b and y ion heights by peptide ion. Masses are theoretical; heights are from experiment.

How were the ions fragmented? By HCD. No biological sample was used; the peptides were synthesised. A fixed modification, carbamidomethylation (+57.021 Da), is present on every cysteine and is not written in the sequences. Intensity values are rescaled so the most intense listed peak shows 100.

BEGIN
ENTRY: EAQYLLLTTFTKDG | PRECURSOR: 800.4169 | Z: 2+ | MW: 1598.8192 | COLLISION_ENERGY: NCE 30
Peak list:
  [191.07,5] y2
  [201.09,12] b2
  [319.16,71] y3
  [329.15,100] b3
  [420.21,62] y4
  [492.21,36] b4
  [567.28,41] y5
  [605.29,36] b5
  [668.33,45] y6
  [718.38,24] b6
  [769.37,86] y7
  [831.46,9] b7
  [882.46,90] y8
  [995.54,93] y9
  [1108.62,55] y10
  [1271.69,40] y11
  [1399.75,5] y12
END

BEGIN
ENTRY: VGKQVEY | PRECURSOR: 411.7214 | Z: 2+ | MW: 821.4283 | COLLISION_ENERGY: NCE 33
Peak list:
  [157.10,7] b2
  [182.08,100] y1
  [285.19,12] b3
  [311.12,3] y2
  [321.18,2] b6^2
  [413.25,81] b4
  [512.32,26] b5
  [538.25,3] y4
  [641.36,12] b6
  [666.35,7] y5
  [723.37,28] y6
END

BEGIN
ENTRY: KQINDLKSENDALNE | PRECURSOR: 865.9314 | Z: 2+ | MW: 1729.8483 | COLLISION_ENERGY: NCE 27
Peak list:
  [148.06,6] y1
  [257.16,14] b2
  [262.10,73] y2
  [370.24,38] b3
  [375.19,22] y3
  [446.22,11] y4
  [484.29,10] b4
  [528.79,2] b9^2
  [561.25,3] y5
  [585.81,12] b10^2
  [599.31,48] b5
  [643.32,36] b11^2
  [675.29,4] y6
  [678.84,51] b12^2
  [712.40,59] b6
  [735.38,100] b13^2
  [792.40,90] b14^2
  [801.88,12] y14^2
  [840.49,40] b7
  [891.37,11] y8
  [927.53,8] b8
  [1019.46,20] y9
  [1056.57,12] b9
  [1132.55,16] y10
  [1170.61,9] b10
  [1247.57,5] y11
  [1285.64,12] b11
  [1356.68,14] b12
  [1361.62,8] y12
  [1469.76,9] b13
  [1474.70,9] y13
END

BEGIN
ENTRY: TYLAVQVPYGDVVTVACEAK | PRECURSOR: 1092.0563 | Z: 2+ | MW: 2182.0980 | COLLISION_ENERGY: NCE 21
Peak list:
  [378.20,2] b3
  [449.24,4] b4
  [548.31,6] b5
  [578.26,4] y5
  [676.37,7] b6
  [775.43,24] b7
  [778.38,2] y7
  [1092.57,100] b10
  [1148.56,1] y11
  [1408.68,41] y13
  [1507.75,6] y14
  [1635.80,4] y15
  [1734.87,1] y16
END

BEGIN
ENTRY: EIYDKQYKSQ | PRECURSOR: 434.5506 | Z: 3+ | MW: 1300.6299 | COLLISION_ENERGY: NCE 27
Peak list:
  [147.08,8] y1
  [234.11,12] y2
  [243.13,2] b2
  [362.20,10] y3
  [389.19,2] b6^2
  [391.21,22] y6^2
  [448.73,45] y7^2
  [525.27,23] y4
  [530.26,100] y8^2
  [578.29,2] b9^2
  [586.80,4] y9^2
  [653.33,12] y5
  [781.42,4] y6
  [896.45,4] y7
END

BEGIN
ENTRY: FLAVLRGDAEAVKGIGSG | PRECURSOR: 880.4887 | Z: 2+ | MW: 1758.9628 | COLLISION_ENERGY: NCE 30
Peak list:
  [163.07,5] y2
  [261.16,14] b2
  [332.20,9] b3
  [333.18,4] y4
  [390.20,9] y5
  [431.27,4] b4
  [518.29,47] y6
  [536.79,10] b10^2
  [572.31,11] b11^2
  [617.36,5] y7
  [621.85,4] b12^2
  [685.89,4] b13^2
  [688.40,4] y8
  [700.45,7] b6
  [714.40,100] b14^2
  [714.89,51] y15^2
  [750.41,5] y16^2
  [770.95,28] b15^2
  [799.46,5] b16^2
  [872.50,21] b8
  [888.48,6] y10
  [943.54,6] b9
  [1072.58,22] b10
  [1143.62,49] b11
  [1242.68,93] b12
  [1370.78,22] b13
  [1428.78,4] y15
END

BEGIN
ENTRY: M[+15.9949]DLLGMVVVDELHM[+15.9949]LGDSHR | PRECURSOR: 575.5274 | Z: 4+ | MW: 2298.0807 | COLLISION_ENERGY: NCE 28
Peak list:
  [175.12,13] y1
  [263.07,6] b2
  [376.15,8] b3
  [399.21,10] y3
  [475.56,10] y12^3
  [484.72,9] y8^2
  [489.24,6] b4
  [508.58,5] y13^3
  [541.26,11] y9^2
  [546.26,11] b5
  [571.26,10] y5
  [605.79,10] y10^2
  [663.30,84] y11^2
  [677.30,26] b6
  [684.34,7] y6
  [712.83,100] y12^2
  [762.37,61] y13^2
  [776.37,29] b7
  [811.90,10] y14^2
  [831.38,8] y7
  [875.44,8] b8
  [905.93,2] y16^2
  [968.44,5] y8
END

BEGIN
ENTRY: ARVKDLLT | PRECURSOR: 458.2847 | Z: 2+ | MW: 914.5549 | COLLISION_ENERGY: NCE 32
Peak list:
  [120.07,23] y1
  [228.15,6] b2
  [233.15,13] y2
  [285.67,11] b5^2
  [327.21,2] b3
  [342.21,57] b6^2
  [398.76,21] b7^2
  [455.31,19] b4
  [570.34,100] b5
  [683.42,80] b6
  [796.50,16] b7
END

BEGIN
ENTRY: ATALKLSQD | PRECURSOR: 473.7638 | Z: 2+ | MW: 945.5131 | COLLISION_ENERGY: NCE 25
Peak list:
  [134.04,23] y1
  [173.09,85] b2
  [244.13,6] b3
  [262.10,9] y2
  [349.14,6] y3
  [357.21,9] b4
  [387.72,9] y7^2
  [407.25,2] b8^2
  [438.25,17] y8^2
  [462.22,7] y4
  [485.31,2] b5
  [590.31,32] y5
  [598.39,6] b6
  [685.42,9] b7
  [703.40,37] y6
  [774.44,100] y7
  [813.48,7] b8
  [875.48,5] y8
END

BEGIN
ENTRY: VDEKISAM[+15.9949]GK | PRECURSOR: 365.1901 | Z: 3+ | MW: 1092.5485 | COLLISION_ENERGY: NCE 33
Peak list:
  [147.11,17] y1
  [204.13,43] y2
  [215.10,8] b2
  [351.17,32] y3
  [375.71,22] y7^2
  [422.21,25] y4
  [440.23,5] y8^2
  [497.75,6] y9^2
  [509.24,100] y5
  [622.32,70] y6
  [750.42,12] y7
END

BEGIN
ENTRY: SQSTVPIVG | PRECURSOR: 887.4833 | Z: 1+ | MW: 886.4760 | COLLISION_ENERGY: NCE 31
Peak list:
  [175.11,9] y2
  [216.10,45] b2
  [288.19,5] y3
  [303.13,10] b3
  [385.24,100] y4
  [404.18,10] b4
  [484.31,5] y5
  [503.25,7] b5
  [812.45,2] b8
END

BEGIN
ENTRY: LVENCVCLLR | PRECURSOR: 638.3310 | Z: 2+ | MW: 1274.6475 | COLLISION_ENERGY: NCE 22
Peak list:
  [175.12,29] y1
  [213.16,71] b2
  [288.20,21] y2
  [342.20,21] b3
  [401.29,14] y3
  [532.25,64] y8^2
  [561.32,50] y4
  [581.79,21] y9^2
  [616.28,14] b5
  [660.39,36] y5
  [820.42,29] y6
  [934.46,50] y7
  [1063.50,100] y8
END